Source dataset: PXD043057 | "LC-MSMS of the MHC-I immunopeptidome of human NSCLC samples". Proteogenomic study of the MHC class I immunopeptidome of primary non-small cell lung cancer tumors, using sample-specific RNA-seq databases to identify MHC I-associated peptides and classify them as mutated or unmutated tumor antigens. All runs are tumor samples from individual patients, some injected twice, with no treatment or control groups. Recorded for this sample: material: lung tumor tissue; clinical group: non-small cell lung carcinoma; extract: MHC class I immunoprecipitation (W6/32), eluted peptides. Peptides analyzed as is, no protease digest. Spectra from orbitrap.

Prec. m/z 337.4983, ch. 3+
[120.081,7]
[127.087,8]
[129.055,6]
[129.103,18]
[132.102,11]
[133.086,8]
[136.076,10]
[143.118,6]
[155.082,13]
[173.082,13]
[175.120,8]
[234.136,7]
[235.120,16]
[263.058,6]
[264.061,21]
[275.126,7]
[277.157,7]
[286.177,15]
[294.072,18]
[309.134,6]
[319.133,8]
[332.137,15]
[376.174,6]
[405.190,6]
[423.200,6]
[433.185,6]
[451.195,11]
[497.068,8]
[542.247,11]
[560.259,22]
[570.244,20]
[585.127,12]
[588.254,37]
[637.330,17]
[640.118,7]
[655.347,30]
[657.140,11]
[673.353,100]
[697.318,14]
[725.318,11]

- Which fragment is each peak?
  y1+ (132.102), y3+ (286.177), b2+ (235.120), b4+ (451.195), b5+ (588.254), b6+ (725.318), b3-H2O+ (332.137), b4-H2O+ (433.185), b5-H2O+ (570.244), a4+ (423.200), a5+ (560.259), a6+ (697.318), THH internal (376.174)

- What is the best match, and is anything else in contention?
  - HPDTHHPGL [0.99]

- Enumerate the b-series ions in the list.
  b2, b4, b5 and b6.

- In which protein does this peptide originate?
  Trans-acting T-cell-specific transcription factor GATA-3 (GATA3, P23771), residues 23 to 31.